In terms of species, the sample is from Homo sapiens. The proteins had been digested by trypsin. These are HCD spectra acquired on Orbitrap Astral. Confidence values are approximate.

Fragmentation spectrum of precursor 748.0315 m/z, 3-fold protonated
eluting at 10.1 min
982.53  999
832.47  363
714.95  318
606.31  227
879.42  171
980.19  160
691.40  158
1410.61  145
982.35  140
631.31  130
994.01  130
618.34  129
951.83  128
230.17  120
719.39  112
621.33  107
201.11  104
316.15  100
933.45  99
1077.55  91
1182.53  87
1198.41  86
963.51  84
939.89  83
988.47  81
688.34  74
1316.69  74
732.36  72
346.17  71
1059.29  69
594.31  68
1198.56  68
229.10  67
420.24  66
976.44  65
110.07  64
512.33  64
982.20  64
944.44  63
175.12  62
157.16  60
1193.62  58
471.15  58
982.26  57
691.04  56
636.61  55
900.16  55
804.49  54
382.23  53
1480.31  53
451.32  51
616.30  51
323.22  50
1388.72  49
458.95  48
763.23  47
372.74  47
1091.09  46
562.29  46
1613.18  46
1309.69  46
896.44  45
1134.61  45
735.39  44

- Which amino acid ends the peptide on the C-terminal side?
  That is arginine (R).

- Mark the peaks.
  y1 at 175.12; b1 at 420.24; b3 at 606.31; y5 at 631.31; a4 at 691.40; b4 at 719.39; y6 at 732.36; b5 at 832.47; y7 at 879.42; y10 at 1182.53; y12 at 1410.61

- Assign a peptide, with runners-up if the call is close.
  [TMTpro]-N[Deamidated]GEIIPMSSEFTPETER
Posterior probability: 0.99

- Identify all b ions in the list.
  b1, b3, b4 and b5.

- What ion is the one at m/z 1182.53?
  Identity of m/z 1182.53: y10 - the last 10 residues (SSEFTPETER), charge 1+.

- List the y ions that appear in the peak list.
  y1, y5, y6, y7, y10 and y12.